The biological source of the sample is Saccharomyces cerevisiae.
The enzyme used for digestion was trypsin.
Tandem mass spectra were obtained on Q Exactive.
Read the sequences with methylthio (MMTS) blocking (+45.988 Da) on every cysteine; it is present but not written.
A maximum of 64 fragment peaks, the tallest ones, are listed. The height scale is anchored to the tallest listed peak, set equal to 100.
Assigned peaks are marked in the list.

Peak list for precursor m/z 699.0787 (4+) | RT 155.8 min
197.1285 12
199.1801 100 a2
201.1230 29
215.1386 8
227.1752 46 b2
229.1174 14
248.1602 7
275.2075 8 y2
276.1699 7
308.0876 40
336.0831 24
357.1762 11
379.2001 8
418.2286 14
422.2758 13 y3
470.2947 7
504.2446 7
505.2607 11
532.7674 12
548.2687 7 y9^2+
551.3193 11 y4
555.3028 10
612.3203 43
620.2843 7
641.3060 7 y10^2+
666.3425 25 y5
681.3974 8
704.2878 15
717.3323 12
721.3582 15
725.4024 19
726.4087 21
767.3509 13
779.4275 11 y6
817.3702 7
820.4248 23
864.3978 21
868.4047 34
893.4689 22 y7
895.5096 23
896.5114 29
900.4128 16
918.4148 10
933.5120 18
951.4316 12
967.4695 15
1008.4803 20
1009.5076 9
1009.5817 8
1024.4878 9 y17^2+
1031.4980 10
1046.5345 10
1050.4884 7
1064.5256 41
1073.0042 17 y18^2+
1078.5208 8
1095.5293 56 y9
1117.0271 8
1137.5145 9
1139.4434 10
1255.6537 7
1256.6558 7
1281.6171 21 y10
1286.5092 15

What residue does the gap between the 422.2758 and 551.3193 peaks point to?
Gap: 129.0435 | Match: glutamate (E) | Residue mass: 129.0426

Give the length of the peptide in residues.
A total of 23 residues.

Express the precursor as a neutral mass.
By the relation M = (m/z − 1.00728) × 4, M is 2792.286 Da.

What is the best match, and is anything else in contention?
LLCWSPPHVDNGFWSDNIDEFKK
Certainty: high, 99%
Other possibilities: -
Further peaks fit a co-eluting peptide: LPETENLSTVIGILGSGVHR [z=3] - y5 555.3028, y6 612.3203, y7 725.4024, y9 895.5096